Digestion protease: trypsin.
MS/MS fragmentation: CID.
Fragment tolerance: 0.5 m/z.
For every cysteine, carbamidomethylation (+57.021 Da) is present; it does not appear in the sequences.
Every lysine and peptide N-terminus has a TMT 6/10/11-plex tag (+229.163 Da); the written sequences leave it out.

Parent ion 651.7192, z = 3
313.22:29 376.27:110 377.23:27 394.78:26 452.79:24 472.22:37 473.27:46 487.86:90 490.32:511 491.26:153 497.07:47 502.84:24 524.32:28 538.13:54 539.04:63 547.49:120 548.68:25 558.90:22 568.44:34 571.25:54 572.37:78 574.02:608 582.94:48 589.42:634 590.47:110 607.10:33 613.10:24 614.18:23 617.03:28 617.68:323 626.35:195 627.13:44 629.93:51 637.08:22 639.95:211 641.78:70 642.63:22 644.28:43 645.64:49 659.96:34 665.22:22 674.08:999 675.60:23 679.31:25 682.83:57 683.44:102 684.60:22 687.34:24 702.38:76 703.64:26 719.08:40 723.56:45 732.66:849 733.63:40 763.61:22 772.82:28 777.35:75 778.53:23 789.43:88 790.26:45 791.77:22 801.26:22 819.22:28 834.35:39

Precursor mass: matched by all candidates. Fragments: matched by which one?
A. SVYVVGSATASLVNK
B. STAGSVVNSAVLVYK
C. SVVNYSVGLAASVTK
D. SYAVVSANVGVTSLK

Choice A, SVYVVGSATASLVNK. b and y ions that find a matching peak: 9 for A, 4 for B, 4 for C and 5 for D.

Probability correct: 0.99
Fragment annotation: 674.08 -> b12-H2O++, 732.66 -> b13++, 589.42 -> y3+, 574.02 -> b10-H2O++, 490.32 -> y2+, 626.35 -> b11++, 491.26 -> y2+ M+1, 547.49 -> b9++, 376.27 -> y1+, 590.47 -> y3+ M+1, 487.86 -> b8-H2O++, 789.43 -> y5+, 702.38 -> y4+, 777.35 -> b5+, 790.26 -> y5+ M+1, 377.23 -> y1+ M+1, 778.53 -> b5+ M+1